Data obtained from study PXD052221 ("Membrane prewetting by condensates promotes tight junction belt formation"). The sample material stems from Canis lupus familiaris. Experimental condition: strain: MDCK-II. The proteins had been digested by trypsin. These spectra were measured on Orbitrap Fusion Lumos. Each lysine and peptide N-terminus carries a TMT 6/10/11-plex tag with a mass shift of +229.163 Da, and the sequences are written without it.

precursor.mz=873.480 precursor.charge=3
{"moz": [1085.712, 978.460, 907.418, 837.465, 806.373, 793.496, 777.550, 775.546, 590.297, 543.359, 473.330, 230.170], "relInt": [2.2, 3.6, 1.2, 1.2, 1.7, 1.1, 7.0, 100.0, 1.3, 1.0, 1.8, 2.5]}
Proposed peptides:
* TGSDSETAPAASTQPTGKPK (prob. 90%)
Modified residues: only the fixed ones
Formula: C103[13C]12H191N26[15N]3O39
Matched intensity: 12%
Bond coverage: 6 of 19
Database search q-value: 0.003
Species: Canis lupus
Measured neutral mass: 2617.418 Da
Order taken from the database: T1-D4, S5-E6, P9-Q14, P15-K18, P19-K20
Identified fragments:
* 230.170 = tag ion
* 473.330 = y2
* 543.359 = y6^2+
* 590.297 = b4
* 806.373 = b6
* 907.418 = b7
* 978.460 = b8
* 1085.712 = y6